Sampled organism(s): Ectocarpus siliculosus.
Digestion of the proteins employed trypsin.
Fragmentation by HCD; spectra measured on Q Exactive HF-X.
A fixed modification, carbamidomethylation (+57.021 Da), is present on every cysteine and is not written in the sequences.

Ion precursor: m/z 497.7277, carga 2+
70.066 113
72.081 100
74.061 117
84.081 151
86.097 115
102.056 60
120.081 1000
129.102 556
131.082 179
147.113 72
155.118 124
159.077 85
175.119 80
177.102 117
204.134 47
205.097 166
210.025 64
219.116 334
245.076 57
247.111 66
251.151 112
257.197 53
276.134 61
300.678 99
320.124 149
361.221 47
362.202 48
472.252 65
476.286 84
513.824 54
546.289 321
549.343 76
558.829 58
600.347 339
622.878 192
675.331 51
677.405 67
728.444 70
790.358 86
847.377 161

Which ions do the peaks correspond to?
70.066 imm(P)
84.081 imm(K-17)
102.056 imm(E)
120.081 imm(F)
129.102 y1-18
131.082 SA-28 internal
147.113 y1
159.077 SA internal
177.102 a2
204.134 y2
205.097 b2
245.076 DE internal
320.124 b3
362.202 y4
546.289 y6
675.331 y7
790.358 y8
847.377 y9

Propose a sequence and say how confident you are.
FGDEPSSAGK, probability 0.99

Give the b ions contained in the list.
b2 and b3.

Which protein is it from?
Glutathione synthetase (GSS, D8LRH4), residues 170 to 179.